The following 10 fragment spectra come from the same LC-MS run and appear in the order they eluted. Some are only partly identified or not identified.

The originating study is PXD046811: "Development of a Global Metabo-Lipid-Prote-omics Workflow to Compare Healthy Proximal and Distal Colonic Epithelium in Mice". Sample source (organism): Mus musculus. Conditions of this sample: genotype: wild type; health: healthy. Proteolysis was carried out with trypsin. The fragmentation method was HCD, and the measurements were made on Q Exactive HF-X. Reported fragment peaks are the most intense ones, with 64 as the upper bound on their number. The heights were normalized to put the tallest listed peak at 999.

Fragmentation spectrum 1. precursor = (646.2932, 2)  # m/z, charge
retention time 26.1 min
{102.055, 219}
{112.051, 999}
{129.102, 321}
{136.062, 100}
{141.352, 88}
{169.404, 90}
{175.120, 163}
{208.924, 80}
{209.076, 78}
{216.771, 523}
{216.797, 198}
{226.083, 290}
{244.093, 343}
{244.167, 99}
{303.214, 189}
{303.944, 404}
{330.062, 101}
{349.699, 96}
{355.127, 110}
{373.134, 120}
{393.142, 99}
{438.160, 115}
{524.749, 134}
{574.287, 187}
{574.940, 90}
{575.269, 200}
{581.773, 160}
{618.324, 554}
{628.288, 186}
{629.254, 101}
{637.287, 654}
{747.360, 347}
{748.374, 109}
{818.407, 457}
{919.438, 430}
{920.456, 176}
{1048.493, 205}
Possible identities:
1) ENETAEGEEKR, probability 99%
Modifications: none | Precursor error: +2.4 ppm
Matched peaks:
{102.055, 219} (a1)
{112.051, 999} (unassigned)
{129.102, 321} (unassigned)
{136.062, 100} (unassigned)
{141.352, 88} (unassigned)
{169.404, 90} (unassigned)
{175.120, 163} (y1)
{208.924, 80} (unassigned)
{209.076, 78} (unassigned)
{216.771, 523} (unassigned)
{216.797, 198} (unassigned)
{226.083, 290} (b2-H2O)
{244.093, 343} (b2)
{244.167, 99} (unassigned)
{303.214, 189} (y2)
{303.944, 404} (unassigned)
{330.062, 101} (unassigned)
{349.699, 96} (unassigned)
{355.127, 110} (b3-H2O)
{373.134, 120} (b3)
{393.142, 99} (unassigned)
{438.160, 115} (unassigned)
{524.749, 134} (y9 2+)
{574.287, 187} (unassigned)
{574.940, 90} (unassigned)
{575.269, 200} (unassigned)
{581.773, 160} (y10 2+)
{618.324, 554} (y5)
{628.288, 186} (unassigned)
{629.254, 101} (unassigned)
{637.287, 654} (p-H2O 2+)
{747.360, 347} (y6)
{748.374, 109} (unassigned)
{818.407, 457} (y7)
{919.438, 430} (y8)
{920.456, 176} (unassigned)
{1048.493, 205} (y9)

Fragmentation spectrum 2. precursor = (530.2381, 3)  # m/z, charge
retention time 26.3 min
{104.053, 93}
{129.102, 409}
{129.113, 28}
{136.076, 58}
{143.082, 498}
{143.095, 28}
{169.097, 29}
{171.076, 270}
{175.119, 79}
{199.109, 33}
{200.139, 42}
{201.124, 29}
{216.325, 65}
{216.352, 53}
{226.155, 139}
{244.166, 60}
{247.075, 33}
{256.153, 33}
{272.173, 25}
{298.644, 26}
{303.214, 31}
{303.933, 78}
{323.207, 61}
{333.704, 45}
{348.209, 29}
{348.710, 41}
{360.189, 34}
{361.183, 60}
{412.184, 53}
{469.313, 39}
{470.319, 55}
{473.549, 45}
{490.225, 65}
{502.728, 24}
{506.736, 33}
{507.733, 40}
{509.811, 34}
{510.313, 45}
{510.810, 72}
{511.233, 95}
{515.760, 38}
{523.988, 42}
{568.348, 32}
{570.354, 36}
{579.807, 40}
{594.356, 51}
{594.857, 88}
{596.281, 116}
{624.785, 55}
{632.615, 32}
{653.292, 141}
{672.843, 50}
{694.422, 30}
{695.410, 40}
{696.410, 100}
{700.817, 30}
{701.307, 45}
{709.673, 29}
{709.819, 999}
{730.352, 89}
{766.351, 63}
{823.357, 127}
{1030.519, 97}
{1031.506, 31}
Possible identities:
1) GP(+15.99)P(+15.99)GPRGDP(+15.99)GYEGER, probability 75%
2) none of these, probability 25%
Matched peaks:
{104.053, 93} (unassigned)
{129.102, 409} (unassigned)
{129.113, 28} (imm R)
{136.076, 58} (imm Y)
{143.082, 498} (a2)
{143.095, 28} (unassigned)
{169.097, 29} (unassigned)
{171.076, 270} (b2)
{175.119, 79} (y1)
{199.109, 33} (unassigned)
{200.139, 42} (unassigned)
{201.124, 29} (unassigned)
{216.325, 65} (unassigned)
{216.352, 53} (unassigned)
{226.155, 139} (unassigned)
{244.166, 60} (unassigned)
{247.075, 33} (unassigned)
{256.153, 33} (unassigned)
{272.173, 25} (unassigned)
{298.644, 26} (unassigned)
{303.214, 31} (unassigned)
{303.933, 78} (unassigned)
{323.207, 61} (unassigned)
{333.704, 45} (unassigned)
{348.209, 29} (unassigned)
{348.710, 41} (unassigned)
{360.189, 34} (unassigned)
{361.183, 60} (y3)
{412.184, 53} (y7 2+)
{469.313, 39} (unassigned)
{470.319, 55} (unassigned)
{473.549, 45} (y13 3+)
{490.225, 65} (y4)
{502.728, 24} (unassigned)
{506.736, 33} (unassigned)
{507.733, 40} (unassigned)
{509.811, 34} (unassigned)
{510.313, 45} (unassigned)
{510.810, 72} (unassigned)
{511.233, 95} (y14 3+)
{515.760, 38} (unassigned)
{523.988, 42} (unassigned)
{568.348, 32} (unassigned)
{570.354, 36} (unassigned)
{579.807, 40} (unassigned)
{594.356, 51} (unassigned)
{594.857, 88} (unassigned)
{596.281, 116} (int(P(+15.99)GPRGD))
{624.785, 55} (y11 2+)
{632.615, 32} (unassigned)
{653.292, 141} (y5)
{672.843, 50} (unassigned)
{694.422, 30} (unassigned)
{695.410, 40} (unassigned)
{696.410, 100} (unassigned)
{700.817, 30} (y13-H2O 2+)
{701.307, 45} (y13-NH3 2+)
{709.673, 29} (unassigned)
{709.819, 999} (y13 2+)
{730.352, 89} (unassigned)
{766.351, 63} (b8)
{823.357, 127} (y7)
{1030.519, 97} (unassigned)
{1031.506, 31} (unassigned)

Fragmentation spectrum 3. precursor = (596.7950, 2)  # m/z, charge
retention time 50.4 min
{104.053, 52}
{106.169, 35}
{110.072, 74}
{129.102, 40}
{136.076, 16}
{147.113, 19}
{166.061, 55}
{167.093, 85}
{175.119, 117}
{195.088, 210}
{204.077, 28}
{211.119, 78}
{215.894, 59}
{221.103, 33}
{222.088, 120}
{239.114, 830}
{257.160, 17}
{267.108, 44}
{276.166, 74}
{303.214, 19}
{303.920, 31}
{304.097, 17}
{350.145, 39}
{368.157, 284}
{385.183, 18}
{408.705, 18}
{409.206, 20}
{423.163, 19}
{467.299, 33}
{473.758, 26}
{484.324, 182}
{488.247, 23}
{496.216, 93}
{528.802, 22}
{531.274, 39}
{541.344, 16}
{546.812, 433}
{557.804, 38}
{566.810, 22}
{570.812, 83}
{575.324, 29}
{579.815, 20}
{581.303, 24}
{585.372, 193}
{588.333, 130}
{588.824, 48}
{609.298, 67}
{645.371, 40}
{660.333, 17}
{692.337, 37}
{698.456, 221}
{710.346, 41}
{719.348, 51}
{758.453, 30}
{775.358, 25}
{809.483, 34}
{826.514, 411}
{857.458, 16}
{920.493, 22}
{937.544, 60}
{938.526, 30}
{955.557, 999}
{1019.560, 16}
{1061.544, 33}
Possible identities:
1) MN(+0.98)GMLLNDRK, probability 85%
2) none of these, probability 15%
Modifications: deamidation on N2 | Precursor error: +1.2 ppm
Matched peaks:
{104.053, 52} (imm M)
{106.169, 35} (unassigned)
{110.072, 74} (unassigned)
{129.102, 40} (y1-H2O)
{136.076, 16} (unassigned)
{147.113, 19} (y1)
{166.061, 55} (unassigned)
{167.093, 85} (unassigned)
{175.119, 117} (unassigned)
{195.088, 210} (unassigned)
{204.077, 28} (unassigned)
{211.119, 78} (unassigned)
{215.894, 59} (unassigned)
{221.103, 33} (unassigned)
{222.088, 120} (unassigned)
{239.114, 830} (unassigned)
{257.160, 17} (unassigned)
{267.108, 44} (unassigned)
{276.166, 74} (unassigned)
{303.214, 19} (y2)
{303.920, 31} (unassigned)
{304.097, 17} (b3)
{350.145, 39} (unassigned)
{368.157, 284} (unassigned)
{385.183, 18} (unassigned)
{408.705, 18} (unassigned)
{409.206, 20} (unassigned)
{423.163, 19} (unassigned)
{467.299, 33} (unassigned)
{473.758, 26} (y8 2+)
{484.324, 182} (unassigned)
{488.247, 23} (unassigned)
{496.216, 93} (unassigned)
{528.802, 22} (unassigned)
{531.274, 39} (y9 2+)
{541.344, 16} (unassigned)
{546.812, 433} (unassigned)
{557.804, 38} (unassigned)
{566.810, 22} (unassigned)
{570.812, 83} (unassigned)
{575.324, 29} (unassigned)
{579.815, 20} (unassigned)
{581.303, 24} (unassigned)
{585.372, 193} (unassigned)
{588.333, 130} (unassigned)
{588.824, 48} (unassigned)
{609.298, 67} (unassigned)
{645.371, 40} (y5)
{660.333, 17} (unassigned)
{692.337, 37} (unassigned)
{698.456, 221} (unassigned)
{710.346, 41} (unassigned)
{719.348, 51} (unassigned)
{758.453, 30} (y6)
{775.358, 25} (b7)
{809.483, 34} (unassigned)
{826.514, 411} (unassigned)
{857.458, 16} (unassigned)
{920.493, 22} (unassigned)
{937.544, 60} (unassigned)
{938.526, 30} (unassigned)
{955.557, 999} (unassigned)
{1019.560, 16} (unassigned)
{1061.544, 33} (y9)

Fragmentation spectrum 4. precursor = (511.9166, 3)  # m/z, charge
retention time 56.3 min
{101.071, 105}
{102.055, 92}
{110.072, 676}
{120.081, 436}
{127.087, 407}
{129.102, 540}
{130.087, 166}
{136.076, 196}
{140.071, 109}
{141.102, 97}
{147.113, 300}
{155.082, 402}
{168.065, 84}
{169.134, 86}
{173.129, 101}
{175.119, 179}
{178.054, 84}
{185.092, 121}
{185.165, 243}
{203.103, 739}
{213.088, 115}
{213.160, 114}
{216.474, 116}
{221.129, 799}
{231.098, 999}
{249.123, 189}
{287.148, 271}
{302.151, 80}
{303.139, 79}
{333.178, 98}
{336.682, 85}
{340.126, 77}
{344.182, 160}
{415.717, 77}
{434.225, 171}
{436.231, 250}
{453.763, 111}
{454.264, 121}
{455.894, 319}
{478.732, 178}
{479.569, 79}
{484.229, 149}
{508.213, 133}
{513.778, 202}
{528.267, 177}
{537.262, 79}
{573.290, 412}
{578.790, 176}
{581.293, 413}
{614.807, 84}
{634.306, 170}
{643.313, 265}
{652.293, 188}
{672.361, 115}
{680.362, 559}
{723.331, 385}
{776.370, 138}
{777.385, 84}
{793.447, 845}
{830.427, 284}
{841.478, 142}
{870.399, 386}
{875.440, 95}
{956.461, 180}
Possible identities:
1) TFETVGQDKW(+3.99)YR, probability 35%
2) none of these, probability 65%
Matched peaks:
{101.071, 105} (imm Q)
{102.055, 92} (imm E)
{110.072, 676} (unassigned)
{120.081, 436} (imm F)
{127.087, 407} (unassigned)
{129.102, 540} (unassigned)
{130.087, 166} (unassigned)
{136.076, 196} (imm Y)
{140.071, 109} (unassigned)
{141.102, 97} (unassigned)
{147.113, 300} (unassigned)
{155.082, 402} (unassigned)
{168.065, 84} (unassigned)
{169.134, 86} (unassigned)
{173.129, 101} (unassigned)
{175.119, 179} (y1)
{178.054, 84} (unassigned)
{185.092, 121} (unassigned)
{185.165, 243} (unassigned)
{203.103, 739} (unassigned)
{213.088, 115} (unassigned)
{213.160, 114} (unassigned)
{216.474, 116} (unassigned)
{221.129, 799} (a2)
{231.098, 999} (unassigned)
{249.123, 189} (b2)
{287.148, 271} (unassigned)
{302.151, 80} (unassigned)
{303.139, 79} (unassigned)
{333.178, 98} (unassigned)
{336.682, 85} (unassigned)
{340.126, 77} (unassigned)
{344.182, 160} (unassigned)
{415.717, 77} (unassigned)
{434.225, 171} (unassigned)
{436.231, 250} (unassigned)
{453.763, 111} (unassigned)
{454.264, 121} (unassigned)
{455.894, 319} (unassigned)
{478.732, 178} (y7 2+)
{479.569, 79} (unassigned)
{484.229, 149} (unassigned)
{508.213, 133} (unassigned)
{513.778, 202} (unassigned)
{528.267, 177} (unassigned)
{537.262, 79} (unassigned)
{573.290, 412} (unassigned)
{578.790, 176} (y9 2+)
{581.293, 413} (unassigned)
{614.807, 84} (unassigned)
{634.306, 170} (y10-H2O 2+)
{643.313, 265} (y10 2+)
{652.293, 188} (unassigned)
{672.361, 115} (unassigned)
{680.362, 559} (unassigned)
{723.331, 385} (unassigned)
{776.370, 138} (unassigned)
{777.385, 84} (unassigned)
{793.447, 845} (unassigned)
{830.427, 284} (unassigned)
{841.478, 142} (unassigned)
{870.399, 386} (unassigned)
{875.440, 95} (unassigned)
{956.461, 180} (y7)

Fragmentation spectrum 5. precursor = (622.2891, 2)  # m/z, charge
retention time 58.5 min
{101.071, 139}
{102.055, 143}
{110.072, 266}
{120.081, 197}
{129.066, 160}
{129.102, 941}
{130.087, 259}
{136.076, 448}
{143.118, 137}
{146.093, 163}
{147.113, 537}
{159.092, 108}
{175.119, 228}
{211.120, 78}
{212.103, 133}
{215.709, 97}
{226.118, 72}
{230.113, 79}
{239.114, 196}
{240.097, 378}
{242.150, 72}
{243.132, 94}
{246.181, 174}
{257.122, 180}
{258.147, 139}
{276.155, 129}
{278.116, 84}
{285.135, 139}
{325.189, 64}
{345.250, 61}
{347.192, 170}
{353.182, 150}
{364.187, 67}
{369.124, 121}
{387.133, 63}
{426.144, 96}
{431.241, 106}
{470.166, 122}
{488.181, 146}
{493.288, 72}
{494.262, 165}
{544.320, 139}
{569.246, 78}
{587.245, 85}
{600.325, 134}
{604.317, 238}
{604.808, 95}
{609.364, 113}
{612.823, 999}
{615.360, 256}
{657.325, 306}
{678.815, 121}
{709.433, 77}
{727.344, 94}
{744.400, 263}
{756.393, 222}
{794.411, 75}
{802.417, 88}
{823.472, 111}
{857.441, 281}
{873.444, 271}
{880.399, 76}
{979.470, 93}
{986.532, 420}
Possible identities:
1) C(+39.99)DKTVYFAEK, probability 70%
2) none of these, probability 30%
Matched peaks:
{101.071, 139} (unassigned)
{102.055, 143} (imm E)
{110.072, 266} (unassigned)
{120.081, 197} (imm F)
{129.066, 160} (unassigned)
{129.102, 941} (y1-H2O)
{130.087, 259} (y1-NH3)
{136.076, 448} (imm Y)
{143.118, 137} (unassigned)
{146.093, 163} (unassigned)
{147.113, 537} (y1)
{159.092, 108} (unassigned)
{175.119, 228} (unassigned)
{211.120, 78} (unassigned)
{212.103, 133} (unassigned)
{215.709, 97} (unassigned)
{226.118, 72} (unassigned)
{230.113, 79} (unassigned)
{239.114, 196} (unassigned)
{240.097, 378} (unassigned)
{242.150, 72} (unassigned)
{243.132, 94} (unassigned)
{246.181, 174} (unassigned)
{257.122, 180} (unassigned)
{258.147, 139} (y2-H2O)
{276.155, 129} (y2)
{278.116, 84} (unassigned)
{285.135, 139} (unassigned)
{325.189, 64} (unassigned)
{345.250, 61} (unassigned)
{347.192, 170} (y3)
{353.182, 150} (unassigned)
{364.187, 67} (int(TVY))
{369.124, 121} (b3-H2O)
{387.133, 63} (b3)
{426.144, 96} (unassigned)
{431.241, 106} (unassigned)
{470.166, 122} (b4-H2O)
{488.181, 146} (b4)
{493.288, 72} (unassigned)
{494.262, 165} (y4)
{544.320, 139} (unassigned)
{569.246, 78} (unassigned)
{587.245, 85} (b5)
{600.325, 134} (unassigned)
{604.317, 238} (unassigned)
{604.808, 95} (unassigned)
{609.364, 113} (unassigned)
{612.823, 999} (unassigned)
{615.360, 256} (unassigned)
{657.325, 306} (y5)
{678.815, 121} (unassigned)
{709.433, 77} (unassigned)
{727.344, 94} (unassigned)
{744.400, 263} (unassigned)
{756.393, 222} (y6)
{794.411, 75} (unassigned)
{802.417, 88} (unassigned)
{823.472, 111} (unassigned)
{857.441, 281} (y7)
{873.444, 271} (unassigned)
{880.399, 76} (unassigned)
{979.470, 93} (unassigned)
{986.532, 420} (unassigned)

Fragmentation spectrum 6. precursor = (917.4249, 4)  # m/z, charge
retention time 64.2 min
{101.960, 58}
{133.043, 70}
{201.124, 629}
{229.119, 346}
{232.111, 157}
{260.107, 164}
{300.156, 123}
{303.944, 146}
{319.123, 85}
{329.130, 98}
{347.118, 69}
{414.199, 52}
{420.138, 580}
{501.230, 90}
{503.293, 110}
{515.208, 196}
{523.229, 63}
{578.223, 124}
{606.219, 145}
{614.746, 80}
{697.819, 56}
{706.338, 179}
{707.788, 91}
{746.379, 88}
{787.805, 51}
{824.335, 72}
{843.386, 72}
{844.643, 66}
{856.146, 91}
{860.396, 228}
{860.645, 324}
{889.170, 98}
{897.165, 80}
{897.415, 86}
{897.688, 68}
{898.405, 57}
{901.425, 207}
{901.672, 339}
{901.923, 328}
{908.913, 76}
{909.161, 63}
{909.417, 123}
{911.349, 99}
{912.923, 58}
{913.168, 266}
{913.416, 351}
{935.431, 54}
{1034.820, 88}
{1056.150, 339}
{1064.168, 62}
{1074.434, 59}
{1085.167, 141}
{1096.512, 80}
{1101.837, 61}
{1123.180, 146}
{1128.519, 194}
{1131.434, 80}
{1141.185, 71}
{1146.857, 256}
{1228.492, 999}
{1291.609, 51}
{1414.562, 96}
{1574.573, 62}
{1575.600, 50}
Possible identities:
1) DIANSPHELYRN(+0.98)NYATM(+15.99)RPDSTEIDQDTINR, probability 35%
2) none of these, probability 65%
Matched peaks:
{101.960, 58} (unassigned)
{133.043, 70} (unassigned)
{201.124, 629} (a2)
{229.119, 346} (b2)
{232.111, 157} (unassigned)
{260.107, 164} (unassigned)
{300.156, 123} (b3)
{303.944, 146} (unassigned)
{319.123, 85} (unassigned)
{329.130, 98} (unassigned)
{347.118, 69} (unassigned)
{414.199, 52} (b4)
{420.138, 580} (unassigned)
{501.230, 90} (b5)
{503.293, 110} (y4)
{515.208, 196} (unassigned)
{523.229, 63} (unassigned)
{578.223, 124} (unassigned)
{606.219, 145} (unassigned)
{614.746, 80} (unassigned)
{697.819, 56} (b12-NH3 2+)
{706.338, 179} (b12 2+)
{707.788, 91} (unassigned)
{746.379, 88} (y6)
{787.805, 51} (unassigned)
{824.335, 72} (unassigned)
{843.386, 72} (y7-H2O)
{844.643, 66} (unassigned)
{856.146, 91} (unassigned)
{860.396, 228} (y29 4+)
{860.645, 324} (y29 4+ isotope)
{889.170, 98} (unassigned)
{897.165, 80} (unassigned)
{897.415, 86} (y22 3+)
{897.688, 68} (unassigned)
{898.405, 57} (b23 3+)
{901.425, 207} (p-CH4SO 4+)
{901.672, 339} (p-CH4SO 4+ isotope)
{901.923, 328} (p-CH4SO 4+ 2nd isotope)
{908.913, 76} (unassigned)
{909.161, 63} (unassigned)
{909.417, 123} (unassigned)
{911.349, 99} (unassigned)
{912.923, 58} (p-H2O 4+)
{913.168, 266} (p-NH3 4+)
{913.416, 351} (p-NH3 4+ isotope)
{935.431, 54} (unassigned)
{1034.820, 88} (unassigned)
{1056.150, 339} (y26 3+)
{1064.168, 62} (unassigned)
{1074.434, 59} (unassigned)
{1085.167, 141} (y27 3+)
{1096.512, 80} (y19-CH4SO 2+)
{1101.837, 61} (unassigned)
{1123.180, 146} (y28 3+)
{1128.519, 194} (y19 2+)
{1131.434, 80} (unassigned)
{1141.185, 71} (unassigned)
{1146.857, 256} (y29 3+)
{1228.492, 999} (unassigned)
{1291.609, 51} (y11)
{1414.562, 96} (unassigned)
{1574.573, 62} (unassigned)
{1575.600, 50} (unassigned)

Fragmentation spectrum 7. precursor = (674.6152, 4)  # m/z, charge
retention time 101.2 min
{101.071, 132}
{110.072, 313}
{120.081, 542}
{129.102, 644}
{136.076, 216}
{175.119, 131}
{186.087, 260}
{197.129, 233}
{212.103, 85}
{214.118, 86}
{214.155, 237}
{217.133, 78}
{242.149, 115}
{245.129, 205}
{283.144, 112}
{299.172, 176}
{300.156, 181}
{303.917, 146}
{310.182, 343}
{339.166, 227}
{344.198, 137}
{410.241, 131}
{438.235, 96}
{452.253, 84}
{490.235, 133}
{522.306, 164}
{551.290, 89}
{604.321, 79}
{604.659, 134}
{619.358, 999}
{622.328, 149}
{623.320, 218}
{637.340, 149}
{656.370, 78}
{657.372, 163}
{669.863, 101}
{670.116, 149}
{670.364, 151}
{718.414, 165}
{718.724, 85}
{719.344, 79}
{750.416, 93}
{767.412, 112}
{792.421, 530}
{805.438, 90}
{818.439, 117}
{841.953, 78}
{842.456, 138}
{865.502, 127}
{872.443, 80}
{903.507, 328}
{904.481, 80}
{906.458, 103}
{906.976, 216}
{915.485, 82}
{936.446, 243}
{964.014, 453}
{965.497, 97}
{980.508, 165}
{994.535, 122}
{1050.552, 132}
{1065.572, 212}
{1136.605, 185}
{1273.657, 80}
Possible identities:
1) QLNVNAKPFVPNVHAAEFVPSFLR isolated at M+1, probability 55%
2) QLNVN(+0.98)AKPFVPNVHAAEFVPSFLR, probability 5%
3) none of these, probability 40%
Matched peaks, taking the likeliest candidate:
{101.071, 132} (a1)
{110.072, 313} (imm H)
{120.081, 542} (imm F)
{129.102, 644} (unassigned)
{136.076, 216} (unassigned)
{175.119, 131} (y1)
{186.087, 260} (int(NA))
{197.129, 233} (int(VP))
{212.103, 85} (int(PN))
{214.118, 86} (int(NV))
{214.155, 237} (a2)
{217.133, 78} (int(PF-CO))
{242.149, 115} (b2)
{245.129, 205} (int(PF))
{283.144, 112} (unassigned)
{299.172, 176} (unassigned)
{300.156, 181} (unassigned)
{303.917, 146} (unassigned)
{310.182, 343} (y5 2+)
{339.166, 227} (b3-NH3)
{344.198, 137} (int(PFV))
{410.241, 131} (int(VPNV))
{438.235, 96} (b4-NH3)
{452.253, 84} (unassigned)
{490.235, 133} (unassigned)
{522.306, 164} (y4)
{551.290, 89} (b5-H2O)
{604.321, 79} (unassigned)
{604.659, 134} (unassigned)
{619.358, 999} (y5)
{622.328, 149} (b6-H2O)
{623.320, 218} (b6-NH3)
{637.340, 149} (y11 2+)
{656.370, 78} (unassigned)
{657.372, 163} (unassigned)
{669.863, 101} (p-H2O 4+)
{670.116, 149} (p-NH3 4+)
{670.364, 151} (p-NH3 4+ isotope)
{718.414, 165} (y6)
{718.724, 85} (unassigned)
{719.344, 79} (unassigned)
{750.416, 93} (b7-H2O)
{767.412, 112} (unassigned)
{792.421, 530} (y14 2+)
{805.438, 90} (unassigned)
{818.439, 117} (y22 3+)
{841.953, 78} (y15 2+)
{842.456, 138} (b16-NH3 2+)
{865.502, 127} (unassigned)
{872.443, 80} (unassigned)
{903.507, 328} (unassigned)
{904.481, 80} (unassigned)
{906.458, 103} (unassigned)
{906.976, 216} (b17-NH3 2+)
{915.485, 82} (b17 2+)
{936.446, 243} (unassigned)
{964.014, 453} (y17 2+)
{965.497, 97} (unassigned)
{980.508, 165} (b18-NH3 2+)
{994.535, 122} (y8)
{1050.552, 132} (unassigned)
{1065.572, 212} (y9)
{1136.605, 185} (y10)
{1273.657, 80} (y11)

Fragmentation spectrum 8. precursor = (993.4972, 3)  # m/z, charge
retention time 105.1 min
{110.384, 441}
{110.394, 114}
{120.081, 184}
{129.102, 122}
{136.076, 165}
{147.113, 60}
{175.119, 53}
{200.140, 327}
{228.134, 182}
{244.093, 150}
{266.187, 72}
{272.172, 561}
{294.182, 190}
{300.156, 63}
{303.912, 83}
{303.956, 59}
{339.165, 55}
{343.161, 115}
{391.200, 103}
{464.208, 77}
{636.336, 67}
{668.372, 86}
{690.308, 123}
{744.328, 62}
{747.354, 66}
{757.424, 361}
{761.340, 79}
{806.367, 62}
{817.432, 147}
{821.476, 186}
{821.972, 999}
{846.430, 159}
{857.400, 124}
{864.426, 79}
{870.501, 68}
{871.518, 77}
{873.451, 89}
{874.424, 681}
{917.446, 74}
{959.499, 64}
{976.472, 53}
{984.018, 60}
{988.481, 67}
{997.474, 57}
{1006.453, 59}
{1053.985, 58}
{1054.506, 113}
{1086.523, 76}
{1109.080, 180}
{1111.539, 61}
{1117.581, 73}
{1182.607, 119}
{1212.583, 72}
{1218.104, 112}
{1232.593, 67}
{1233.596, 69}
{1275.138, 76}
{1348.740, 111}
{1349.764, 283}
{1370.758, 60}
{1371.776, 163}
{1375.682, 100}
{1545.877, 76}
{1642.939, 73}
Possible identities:
1) NIYYEADHILPHGFC(+57.02)YLIPSNLQAK isolated at M+2, probability 85%
2) none of these, probability 15%
Modifications: carbamidomethylation on C15
Matched peaks:
{110.384, 441} (unassigned)
{110.394, 114} (unassigned)
{120.081, 184} (imm F)
{129.102, 122} (y1-H2O)
{136.076, 165} (imm Y)
{147.113, 60} (y1)
{175.119, 53} (unassigned)
{200.140, 327} (a2)
{228.134, 182} (b2)
{244.093, 150} (unassigned)
{266.187, 72} (unassigned)
{272.172, 561} (unassigned)
{294.182, 190} (unassigned)
{300.156, 63} (unassigned)
{303.912, 83} (unassigned)
{303.956, 59} (unassigned)
{339.165, 55} (unassigned)
{343.161, 115} (unassigned)
{391.200, 103} (b3)
{464.208, 77} (unassigned)
{636.336, 67} (unassigned)
{668.372, 86} (unassigned)
{690.308, 123} (unassigned)
{744.328, 62} (unassigned)
{747.354, 66} (unassigned)
{757.424, 361} (y7)
{761.340, 79} (unassigned)
{806.367, 62} (unassigned)
{817.432, 147} (unassigned)
{821.476, 186} (unassigned)
{821.972, 999} (unassigned)
{846.430, 159} (unassigned)
{857.400, 124} (unassigned)
{864.426, 79} (y15-NH3 2+)
{870.501, 68} (y8)
{871.518, 77} (unassigned)
{873.451, 89} (unassigned)
{874.424, 681} (unassigned)
{917.446, 74} (unassigned)
{959.499, 64} (unassigned)
{976.472, 53} (unassigned)
{984.018, 60} (unassigned)
{988.481, 67} (unassigned)
{997.474, 57} (unassigned)
{1006.453, 59} (unassigned)
{1053.985, 58} (b17 2+)
{1054.506, 113} (unassigned)
{1086.523, 76} (unassigned)
{1109.080, 180} (unassigned)
{1111.539, 61} (unassigned)
{1117.581, 73} (unassigned)
{1182.607, 119} (unassigned)
{1212.583, 72} (unassigned)
{1218.104, 112} (unassigned)
{1232.593, 67} (b10)
{1233.596, 69} (b10 isotope)
{1275.138, 76} (unassigned)
{1348.740, 111} (unassigned)
{1349.764, 283} (unassigned)
{1370.758, 60} (unassigned)
{1371.776, 163} (unassigned)
{1375.682, 100} (unassigned)
{1545.877, 76} (unassigned)
{1642.939, 73} (unassigned)

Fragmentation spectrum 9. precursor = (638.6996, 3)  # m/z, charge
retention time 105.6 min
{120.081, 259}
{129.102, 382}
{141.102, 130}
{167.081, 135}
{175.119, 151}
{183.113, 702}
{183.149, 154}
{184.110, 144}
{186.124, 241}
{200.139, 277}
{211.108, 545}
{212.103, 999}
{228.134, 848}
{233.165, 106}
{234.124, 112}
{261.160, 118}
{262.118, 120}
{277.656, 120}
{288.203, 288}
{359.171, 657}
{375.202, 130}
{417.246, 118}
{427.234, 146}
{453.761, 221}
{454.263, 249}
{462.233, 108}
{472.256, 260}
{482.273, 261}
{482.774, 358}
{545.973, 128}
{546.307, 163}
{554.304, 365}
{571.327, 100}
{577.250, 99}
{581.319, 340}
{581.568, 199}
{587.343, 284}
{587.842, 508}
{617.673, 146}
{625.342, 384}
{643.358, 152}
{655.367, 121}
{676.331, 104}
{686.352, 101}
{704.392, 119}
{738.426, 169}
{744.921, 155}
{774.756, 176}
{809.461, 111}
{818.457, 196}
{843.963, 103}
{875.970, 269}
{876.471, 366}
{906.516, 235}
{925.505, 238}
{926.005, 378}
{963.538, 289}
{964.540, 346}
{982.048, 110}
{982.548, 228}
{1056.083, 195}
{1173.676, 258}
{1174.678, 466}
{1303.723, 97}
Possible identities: no confident match

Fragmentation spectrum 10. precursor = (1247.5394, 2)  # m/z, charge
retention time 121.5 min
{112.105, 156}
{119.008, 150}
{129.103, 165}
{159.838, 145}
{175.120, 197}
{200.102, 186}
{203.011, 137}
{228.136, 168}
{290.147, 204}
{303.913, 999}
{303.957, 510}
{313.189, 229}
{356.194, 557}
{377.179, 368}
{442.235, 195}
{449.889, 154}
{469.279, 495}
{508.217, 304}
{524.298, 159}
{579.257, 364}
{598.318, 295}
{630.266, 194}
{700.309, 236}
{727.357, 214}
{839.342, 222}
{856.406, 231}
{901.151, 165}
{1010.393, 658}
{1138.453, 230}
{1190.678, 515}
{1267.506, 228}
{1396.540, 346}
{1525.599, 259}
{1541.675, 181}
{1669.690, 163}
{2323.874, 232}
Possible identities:
1) (+43.01)-IAQLEEELEEEQGNMEAMSDR, probability 90%
Modifications: carbamylation on the N-terminus | Precursor error: +0.3 ppm
Matched peaks:
{112.105, 156} (unassigned)
{119.008, 150} (unassigned)
{129.103, 165} (a1)
{159.838, 145} (unassigned)
{175.120, 197} (y1)
{200.102, 186} (int(AQ))
{203.011, 137} (unassigned)
{228.136, 168} (b2)
{290.147, 204} (y2)
{303.913, 999} (unassigned)
{303.957, 510} (unassigned)
{313.189, 229} (int(AQL))
{356.194, 557} (b3)
{377.179, 368} (y3)
{442.235, 195} (unassigned)
{449.889, 154} (unassigned)
{469.279, 495} (b4)
{508.217, 304} (y4)
{524.298, 159} (unassigned)
{579.257, 364} (y5)
{598.318, 295} (b5)
{630.266, 194} (unassigned)
{700.309, 236} (unassigned)
{727.357, 214} (b6)
{839.342, 222} (y7)
{856.406, 231} (b7)
{901.151, 165} (unassigned)
{1010.393, 658} (y9)
{1138.453, 230} (y10)
{1190.678, 515} (unassigned)
{1267.506, 228} (y11)
{1396.540, 346} (y12)
{1525.599, 259} (y13)
{1541.675, 181} (b13)
{1669.690, 163} (unassigned)
{2323.874, 232} (unassigned)